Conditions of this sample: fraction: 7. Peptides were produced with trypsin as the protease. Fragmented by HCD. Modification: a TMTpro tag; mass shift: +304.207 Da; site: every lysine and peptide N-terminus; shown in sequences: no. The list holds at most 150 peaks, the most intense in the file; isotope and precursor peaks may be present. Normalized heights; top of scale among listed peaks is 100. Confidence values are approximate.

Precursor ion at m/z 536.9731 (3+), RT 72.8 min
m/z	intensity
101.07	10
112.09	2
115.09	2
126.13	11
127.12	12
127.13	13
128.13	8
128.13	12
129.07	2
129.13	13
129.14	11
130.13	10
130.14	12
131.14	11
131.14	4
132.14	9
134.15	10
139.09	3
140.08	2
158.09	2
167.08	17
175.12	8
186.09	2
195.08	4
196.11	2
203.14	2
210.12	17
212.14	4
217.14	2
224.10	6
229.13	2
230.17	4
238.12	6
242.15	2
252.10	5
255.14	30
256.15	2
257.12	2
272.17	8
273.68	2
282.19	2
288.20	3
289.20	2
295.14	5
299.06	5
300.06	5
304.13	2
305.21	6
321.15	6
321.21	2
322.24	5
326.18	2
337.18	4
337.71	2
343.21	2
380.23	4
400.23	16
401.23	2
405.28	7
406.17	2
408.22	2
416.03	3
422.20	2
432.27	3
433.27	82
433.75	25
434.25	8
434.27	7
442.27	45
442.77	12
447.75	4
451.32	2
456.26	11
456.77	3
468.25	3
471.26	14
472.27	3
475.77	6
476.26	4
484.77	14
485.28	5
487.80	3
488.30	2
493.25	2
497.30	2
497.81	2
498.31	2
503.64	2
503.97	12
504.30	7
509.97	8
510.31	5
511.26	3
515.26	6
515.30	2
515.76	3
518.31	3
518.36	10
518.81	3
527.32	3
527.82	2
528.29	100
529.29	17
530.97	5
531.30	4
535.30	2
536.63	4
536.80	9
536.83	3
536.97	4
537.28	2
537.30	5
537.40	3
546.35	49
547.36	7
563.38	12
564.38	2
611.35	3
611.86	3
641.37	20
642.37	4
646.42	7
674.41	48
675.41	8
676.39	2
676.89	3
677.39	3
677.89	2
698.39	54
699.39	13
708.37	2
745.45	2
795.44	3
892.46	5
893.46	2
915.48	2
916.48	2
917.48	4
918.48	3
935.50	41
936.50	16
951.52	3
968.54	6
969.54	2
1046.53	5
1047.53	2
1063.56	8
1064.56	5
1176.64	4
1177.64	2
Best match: QLQKT[Phospho]FR (50%)
Neutral mass: 1607.897 Da
Peak labels:
101.07: imm(Q)
112.09: imm(R-NH3)
126.13: reporter
127.12: reporter
127.13: reporter
128.13: reporter
128.13: reporter
129.13: reporter
129.14: reporter
130.13: reporter
130.14: reporter
131.14: reporter
131.14: reporter
132.14: reporter
134.15: reporter
158.09: y1-NH3
175.12: y1
305.21: tag ion
405.28: a1
433.27: b1
434.27: b1 M+1
468.25: y4²⁺
518.36: a2
530.97: p-H2O³⁺
531.30: p-H2O³⁺ M+1
546.35: b2
547.36: b2 M+1
646.42: a3
674.41: b3
675.41: b3 M+1
917.48: y4-H2O
918.48: y4-H2O M+1
935.50: y4
936.50: y4 M+1
1046.53: y5-NH3
1047.53: y5-NH3 M+1
1063.56: y5
1064.56: y5 M+1
1176.64: y6
1177.64: y6 M+1